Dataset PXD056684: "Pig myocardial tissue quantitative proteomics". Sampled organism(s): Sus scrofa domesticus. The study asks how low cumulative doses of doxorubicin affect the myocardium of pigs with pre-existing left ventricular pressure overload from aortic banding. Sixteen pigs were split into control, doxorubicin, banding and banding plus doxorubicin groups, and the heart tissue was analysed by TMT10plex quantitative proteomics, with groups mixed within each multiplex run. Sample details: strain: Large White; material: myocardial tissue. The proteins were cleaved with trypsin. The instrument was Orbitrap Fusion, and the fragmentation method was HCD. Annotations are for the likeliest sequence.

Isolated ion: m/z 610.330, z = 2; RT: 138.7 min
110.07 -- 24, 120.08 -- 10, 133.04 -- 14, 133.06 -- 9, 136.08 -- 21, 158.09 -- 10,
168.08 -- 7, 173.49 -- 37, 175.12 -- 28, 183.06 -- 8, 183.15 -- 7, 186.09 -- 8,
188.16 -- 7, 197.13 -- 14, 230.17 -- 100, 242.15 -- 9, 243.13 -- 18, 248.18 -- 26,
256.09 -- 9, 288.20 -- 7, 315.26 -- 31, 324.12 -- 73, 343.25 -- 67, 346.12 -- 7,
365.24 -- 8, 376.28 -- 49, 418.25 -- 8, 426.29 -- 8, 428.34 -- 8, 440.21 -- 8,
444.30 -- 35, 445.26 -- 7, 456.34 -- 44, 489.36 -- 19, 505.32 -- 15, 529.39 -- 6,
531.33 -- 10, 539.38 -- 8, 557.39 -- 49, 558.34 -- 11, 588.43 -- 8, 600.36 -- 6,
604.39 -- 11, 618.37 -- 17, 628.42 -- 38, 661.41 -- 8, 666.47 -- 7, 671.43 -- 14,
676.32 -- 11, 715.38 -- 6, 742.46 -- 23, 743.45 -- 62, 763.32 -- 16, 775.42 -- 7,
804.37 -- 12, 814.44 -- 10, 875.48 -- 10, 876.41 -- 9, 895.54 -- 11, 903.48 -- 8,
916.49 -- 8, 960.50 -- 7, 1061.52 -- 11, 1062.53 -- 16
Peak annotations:
  230.17 intact tag
  343.25 b1
  743.45 b5
  557.39 b3
  628.42 b4
  444.30 b2
  315.26 a1
  243.13 y2-NH3
  133.04 Imm-C(cam)
  875.48 a6
  242.15 y2-H2O
  539.38 b3-H2O
  426.29 b2-H2O
  903.48 b6
  960.50 b7
  346.12 int C[+57.0215]GQ
  529.39 a3
Assignment: [+229.1629]-ITIADC[+57.0215]GQI
Certainty: 99%
Modified residues: a TMT 6/10/11-plex tag on the N-terminus and carbamidomethylation on C6; Elemental formula: C49[13C]4H91N12[15N]O17S; Intensity explained: 40%; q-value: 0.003; Precursor neutral mass: 1218.645 Da; Residues the ladder does not order: Q8-I9